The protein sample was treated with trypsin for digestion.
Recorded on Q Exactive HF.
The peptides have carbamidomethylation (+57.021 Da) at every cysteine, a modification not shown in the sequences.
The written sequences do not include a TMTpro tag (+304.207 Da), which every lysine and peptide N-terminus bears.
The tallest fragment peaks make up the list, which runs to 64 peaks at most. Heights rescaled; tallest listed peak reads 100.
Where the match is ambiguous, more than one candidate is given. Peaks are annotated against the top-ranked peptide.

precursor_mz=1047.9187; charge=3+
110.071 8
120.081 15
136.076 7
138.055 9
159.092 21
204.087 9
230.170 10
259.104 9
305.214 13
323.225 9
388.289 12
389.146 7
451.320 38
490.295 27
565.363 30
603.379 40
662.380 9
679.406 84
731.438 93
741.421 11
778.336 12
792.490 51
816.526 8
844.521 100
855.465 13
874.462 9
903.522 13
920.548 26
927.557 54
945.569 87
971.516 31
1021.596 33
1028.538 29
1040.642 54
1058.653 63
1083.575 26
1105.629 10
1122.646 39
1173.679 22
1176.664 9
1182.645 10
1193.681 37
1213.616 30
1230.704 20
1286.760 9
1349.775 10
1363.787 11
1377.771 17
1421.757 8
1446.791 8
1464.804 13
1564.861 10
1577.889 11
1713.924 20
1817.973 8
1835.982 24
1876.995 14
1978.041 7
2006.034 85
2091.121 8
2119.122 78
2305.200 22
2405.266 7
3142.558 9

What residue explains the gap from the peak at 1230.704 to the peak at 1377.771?
Delta = 147.067; match: phenylalanine (F) (residue mass 147.068).

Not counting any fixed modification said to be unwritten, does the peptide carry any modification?
Yes. Present: deamidation on N8.

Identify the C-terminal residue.
Lysine (K).

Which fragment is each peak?
y1+ 451.320
y2+ 565.363
y3+ 679.406
y4+ 792.490
y5+ 920.548
y6+ 1021.596
y7+ 1122.646
y8+ 1193.681
y10+ 1363.787
y12+ 1564.861
b2+ 490.295
b3+ 603.379
b4+ 731.438
b5+ 844.521
b6+ 945.569
b7+ 1058.653
b8+ 1173.679
b9+ 1230.704
b10+ 1377.771
b11+ 1464.804
b12+ 1577.889
b15+ 1835.982
y3-NH3+ 662.380
y5-NH3+ 903.522
y8-NH3+ 1176.664
b6-H2O+ 927.557
b7-H2O+ 1040.642
b11-H2O+ 1446.791
b15-H2O+ 1817.973
a5+ 816.526
a10+ 1349.775
internal SNG 259.104
F immonium 120.081
cleaved tag 305.214

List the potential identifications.
GQIQITIN[Deamidated]GFSISNGLATTQINNK
ID confidence: near certain

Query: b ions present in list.
b2, b3, b4, b5, b6, b7, b8, b9, b10, b11, b12 and b15.

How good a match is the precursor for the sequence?
+0.5 ppm, based on a calculated m/z of 1047.9182.